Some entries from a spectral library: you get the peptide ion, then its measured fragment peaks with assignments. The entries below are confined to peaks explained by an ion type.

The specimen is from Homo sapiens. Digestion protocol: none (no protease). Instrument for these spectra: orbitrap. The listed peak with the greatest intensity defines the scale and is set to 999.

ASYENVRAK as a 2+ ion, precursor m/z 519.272
(129.10,109)[y1-H2O] (136.08,999)[imm(Y)] (223.11,332)[SY-CO internal] (251.10,68)[SY internal] (265.12,90)[YE-CO internal]
(293.11,69)[YE internal] (304.13,61)[b3-H2O] (374.25,101)[y3] (473.32,123)[y4] (483.75,68)[y8²⁺]
(570.34,132)[y5-NH3] (587.36,646)[y5] (698.39,99)[y6-H2O] (699.38,184)[y6-NH3] (716.40,993)[y6]
(862.44,75)[y7-NH3] (879.47,675)[y7] (966.50,146)[y8]
Reliability: firm

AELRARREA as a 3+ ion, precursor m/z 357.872
(112.09,118)[imm(R-NH3)] (183.08,62)[b2-H2O] (266.16,68)[y4²⁺] (531.31,170)[y4] (602.34,64)[y5]
(836.49,122)[b7-NH3] (853.51,146)[b7] (854.49,185)[y7-NH3] (871.52,665)[y7] (1000.56,999)[y8]
(1071.60,647)[parent]
Reliability: good